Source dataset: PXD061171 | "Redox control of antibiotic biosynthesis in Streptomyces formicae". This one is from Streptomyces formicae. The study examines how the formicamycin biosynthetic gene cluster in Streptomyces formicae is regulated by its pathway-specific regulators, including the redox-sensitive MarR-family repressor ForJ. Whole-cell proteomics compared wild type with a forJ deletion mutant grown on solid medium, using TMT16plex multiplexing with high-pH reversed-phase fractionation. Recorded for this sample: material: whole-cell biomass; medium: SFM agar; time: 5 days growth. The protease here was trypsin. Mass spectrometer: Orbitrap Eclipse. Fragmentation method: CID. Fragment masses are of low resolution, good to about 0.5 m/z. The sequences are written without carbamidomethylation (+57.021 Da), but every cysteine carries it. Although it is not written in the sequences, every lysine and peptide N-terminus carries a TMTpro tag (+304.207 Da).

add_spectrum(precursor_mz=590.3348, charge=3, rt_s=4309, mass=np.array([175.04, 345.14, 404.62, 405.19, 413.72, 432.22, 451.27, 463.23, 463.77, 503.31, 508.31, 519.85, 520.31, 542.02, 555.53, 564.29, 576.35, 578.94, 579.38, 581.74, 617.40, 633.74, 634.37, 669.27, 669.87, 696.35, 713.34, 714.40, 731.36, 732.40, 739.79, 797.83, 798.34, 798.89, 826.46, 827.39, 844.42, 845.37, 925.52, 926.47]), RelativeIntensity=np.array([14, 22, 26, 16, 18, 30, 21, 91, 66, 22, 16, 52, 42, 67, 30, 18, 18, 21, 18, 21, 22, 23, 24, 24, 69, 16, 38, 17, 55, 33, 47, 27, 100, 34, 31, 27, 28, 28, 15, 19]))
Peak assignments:
* 798.34 = b13^2
* 463.23 = b6^2 or y9-H2O^2
* 669.87 = b10^2
* 731.36 = y7
* 519.85 = b7^2
* 713.34 = b11^2
* 732.40 = y7+i
* 826.46 = b5
* 432.22 = y4
* 844.42 = y8
* 633.74 = b9^2
* 503.31 = y5
* 617.40 = y6
* 345.14 = y3
* 926.47 = y9-NH3
* 413.72 = y8-H2O^2 or b5^2
* 576.35 = b3
* 925.52 = b6
* 175.04 = y1
Assignment: ATVSYVLNNASAVR, 0.99
Mods: only the fixed ones
Formula: C71[13C]7H130N20[15N]2O24
Monoisotopic mass: 1767.9804 Da
Backbone bonds with an ion: 9 of 13
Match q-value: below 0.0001
Protein's organism: Streptomyces formicae
Measured neutral mass: 1767.983 Da